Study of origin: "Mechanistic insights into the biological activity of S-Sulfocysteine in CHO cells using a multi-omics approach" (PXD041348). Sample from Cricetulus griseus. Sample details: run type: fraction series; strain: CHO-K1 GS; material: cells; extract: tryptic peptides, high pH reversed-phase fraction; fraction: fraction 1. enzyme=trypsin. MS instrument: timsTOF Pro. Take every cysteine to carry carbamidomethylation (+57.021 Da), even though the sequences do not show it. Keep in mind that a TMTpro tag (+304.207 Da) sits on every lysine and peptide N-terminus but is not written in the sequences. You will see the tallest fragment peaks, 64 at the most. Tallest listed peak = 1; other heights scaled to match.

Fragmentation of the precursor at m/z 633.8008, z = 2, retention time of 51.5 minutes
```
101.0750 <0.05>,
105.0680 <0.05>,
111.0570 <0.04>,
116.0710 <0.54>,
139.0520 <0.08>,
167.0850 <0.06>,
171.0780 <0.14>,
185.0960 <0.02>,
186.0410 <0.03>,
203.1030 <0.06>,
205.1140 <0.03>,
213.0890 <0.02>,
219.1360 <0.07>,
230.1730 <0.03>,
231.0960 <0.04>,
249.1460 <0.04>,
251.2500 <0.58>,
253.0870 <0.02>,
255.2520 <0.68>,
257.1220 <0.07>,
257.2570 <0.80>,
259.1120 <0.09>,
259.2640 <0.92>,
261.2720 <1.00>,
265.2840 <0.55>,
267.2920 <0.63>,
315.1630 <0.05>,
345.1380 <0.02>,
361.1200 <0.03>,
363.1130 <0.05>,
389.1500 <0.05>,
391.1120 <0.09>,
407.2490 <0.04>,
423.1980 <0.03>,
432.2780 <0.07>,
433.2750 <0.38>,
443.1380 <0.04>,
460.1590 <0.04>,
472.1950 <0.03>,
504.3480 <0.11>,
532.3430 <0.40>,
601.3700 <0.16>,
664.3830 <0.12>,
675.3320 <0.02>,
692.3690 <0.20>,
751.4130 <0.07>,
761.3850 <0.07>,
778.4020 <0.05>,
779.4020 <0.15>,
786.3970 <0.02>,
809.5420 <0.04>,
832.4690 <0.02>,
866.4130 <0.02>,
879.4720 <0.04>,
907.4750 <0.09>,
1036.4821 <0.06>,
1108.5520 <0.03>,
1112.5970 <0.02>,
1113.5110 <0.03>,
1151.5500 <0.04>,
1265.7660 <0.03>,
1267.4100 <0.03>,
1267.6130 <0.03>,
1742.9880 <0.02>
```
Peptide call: QVCSQEDP - confident, 99%
Modified residues: only the fixed ones
Formula: C45[13C]7H84N12[15N]2O20S
Calculated mass: 1265.5883 Da
Precursor error: -1.0 ppm
Explained intensity: 24%
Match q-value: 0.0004
Protein: Ubiquitin-conjugating enzyme E2 C (Ube2c, A0A3L7HCU2)
Protein positions: 173-180
Peak assignments: y1+ +P at 116.0710, y2+ +D at 231.0960, b1+ +Q at 433.2750, b2+ +V at 532.3430, b3+ +C at 692.3690, b4+ +S at 779.4020, b5+ +Q at 907.4750, b7+ +ED at 1151.5500, y2-H2O+ at 213.0890, b4-H2O+ at 761.3850, a2+ at 504.3480, a3+ at 664.3830, a4+ at 751.4130, a5+ at 879.4720